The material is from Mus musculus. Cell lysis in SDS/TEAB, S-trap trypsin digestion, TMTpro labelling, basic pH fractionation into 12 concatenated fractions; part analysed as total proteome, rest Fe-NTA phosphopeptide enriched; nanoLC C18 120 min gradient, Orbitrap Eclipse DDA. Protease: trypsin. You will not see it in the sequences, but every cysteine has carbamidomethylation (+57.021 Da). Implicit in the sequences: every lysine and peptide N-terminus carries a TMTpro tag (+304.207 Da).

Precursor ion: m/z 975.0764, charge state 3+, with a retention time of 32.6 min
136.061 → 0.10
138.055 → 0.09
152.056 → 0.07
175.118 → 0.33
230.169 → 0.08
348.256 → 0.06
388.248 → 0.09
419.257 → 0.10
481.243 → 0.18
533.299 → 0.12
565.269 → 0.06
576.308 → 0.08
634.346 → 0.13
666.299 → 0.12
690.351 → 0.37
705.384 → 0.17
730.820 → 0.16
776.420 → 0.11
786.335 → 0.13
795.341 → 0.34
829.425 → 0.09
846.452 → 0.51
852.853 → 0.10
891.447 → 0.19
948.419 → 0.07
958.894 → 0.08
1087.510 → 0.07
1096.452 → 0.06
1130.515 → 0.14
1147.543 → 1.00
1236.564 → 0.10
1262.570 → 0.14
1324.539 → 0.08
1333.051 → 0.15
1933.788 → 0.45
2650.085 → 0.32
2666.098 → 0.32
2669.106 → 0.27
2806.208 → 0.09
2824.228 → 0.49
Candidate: NNTAADTEDEES[Phospho]DGEDRGGGTSGVR (0.99)
Mods: phosphorylation on S12
Molecular formula: C103[13C]7H177N34[15N]2O55P
Monoisotopic mass: 2922.2073 Da
Bonds covered: 14 of 24
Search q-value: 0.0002
Species: Mus musculus
Peak identities: y1+ at 175.118 | y6+ at 576.308 | y8+ at 690.351 | y9+ at 846.452 | y10++ at 481.243 | y12+ at 1147.543 | y13+ at 1262.570 | b1+ at 419.257 | b2+ at 533.299 | b3+ at 634.346 | b4+ at 705.384 | b5+ at 776.420 | b6+ at 891.447 | b9+ at 1236.564 | y9-NH3+ at 829.425 | y12-NH3+ at 1130.515 | y12-H2O++ at 565.269 | y14-H3PO4++ at 666.299 | y15-H3PO4++ at 730.820 | y16-H3PO4++ at 795.341 | y17-H3PO4++ at 852.853 | y22-H3PO4++ at 1096.452